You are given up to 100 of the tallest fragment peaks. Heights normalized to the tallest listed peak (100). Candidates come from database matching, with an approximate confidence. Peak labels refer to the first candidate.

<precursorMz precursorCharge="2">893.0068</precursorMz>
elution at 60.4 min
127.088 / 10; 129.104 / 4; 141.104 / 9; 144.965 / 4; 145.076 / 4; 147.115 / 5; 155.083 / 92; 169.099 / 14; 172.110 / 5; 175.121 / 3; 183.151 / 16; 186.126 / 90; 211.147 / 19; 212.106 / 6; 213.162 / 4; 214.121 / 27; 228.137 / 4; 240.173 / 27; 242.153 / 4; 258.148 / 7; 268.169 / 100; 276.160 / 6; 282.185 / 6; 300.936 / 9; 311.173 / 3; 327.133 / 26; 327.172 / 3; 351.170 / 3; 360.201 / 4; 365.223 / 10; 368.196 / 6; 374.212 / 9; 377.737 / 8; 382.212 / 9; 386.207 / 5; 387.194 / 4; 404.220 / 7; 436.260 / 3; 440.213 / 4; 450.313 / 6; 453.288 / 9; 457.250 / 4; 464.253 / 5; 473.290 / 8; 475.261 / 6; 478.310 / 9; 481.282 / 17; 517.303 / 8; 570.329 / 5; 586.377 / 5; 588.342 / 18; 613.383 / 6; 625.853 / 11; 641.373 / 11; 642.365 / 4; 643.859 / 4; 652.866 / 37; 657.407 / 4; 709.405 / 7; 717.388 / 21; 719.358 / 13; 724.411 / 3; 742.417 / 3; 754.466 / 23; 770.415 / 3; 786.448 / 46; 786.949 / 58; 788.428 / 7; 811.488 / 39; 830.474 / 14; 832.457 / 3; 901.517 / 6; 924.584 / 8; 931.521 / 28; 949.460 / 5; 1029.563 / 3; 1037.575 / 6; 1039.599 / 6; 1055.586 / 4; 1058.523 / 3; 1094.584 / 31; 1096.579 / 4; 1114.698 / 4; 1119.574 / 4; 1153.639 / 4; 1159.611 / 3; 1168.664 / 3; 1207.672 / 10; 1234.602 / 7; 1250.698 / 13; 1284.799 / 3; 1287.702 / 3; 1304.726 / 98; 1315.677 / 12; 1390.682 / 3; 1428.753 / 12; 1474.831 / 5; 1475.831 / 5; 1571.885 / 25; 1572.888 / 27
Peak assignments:
- 147.12: y1 +K
- 276.16: y2 +E
- 404.22: y3 +Q
- 517.30: y4 +L
- 588.34: y5 +A
- 717.39: y6 +E
- 830.47: y7 +I
- 931.52: y8 +T
- 1094.58: y9 +Y
- 1207.67: y10 +L
- 1304.73: y11 +P
- 652.87: y11(2+)
- 709.41: y12(2+) +L
- 1474.83: y13 +G
- 1571.89: y14 +P
- 786.45: y14(2+)
- 214.12: b2 +NV
- 311.17: b3 +P
- 368.20: b4 +G
- 481.28: b5 +L
- 129.10: y1-H2O
- 258.15: y2-H2O
- 386.21: y3-H2O
- 387.19: y3-NH3
- 570.33: y5-H2O
- 1287.70: y11-NH3
- 643.86: y11-H2O(2+)
- 351.17: b4-NH3
- 464.25: b5-NH3
- 1250.70: b12-H2O
- 186.13: a2
- 453.29: a5
- 127.09: PG-CO internal
- 155.08: PG internal
- 183.15: LP-CO internal
- 211.15: LP internal
- 242.15: LQ internal
- 268.17: PGL internal
- 365.22: PGLP internal
- 374.21: PLY internal
- 475.26: PLYT internal
- 478.31: PGLPL internal
- 641.37: PGLPLY internal
- 786.95: y14(2+) iso1
- 1475.83: y13 iso1
- 1572.89: y14 iso1
Leading candidate: NVPGLPLYTIEALQEK (0.99)
Mods: none | Mass error: +15.1 ppm | Cleavages seen: 14 of 15 | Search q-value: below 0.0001 | Order not shown by the fragments: N1-V2

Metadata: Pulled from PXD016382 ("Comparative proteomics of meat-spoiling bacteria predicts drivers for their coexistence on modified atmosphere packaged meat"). Sample details: material: bacterial cells; medium: meat simulation medium; time: exponential growth phase. Enzymatic digestion was performed using trypsin. Peptides were fragmented with HCD and the spectra were recorded on Q Exactive HF-X.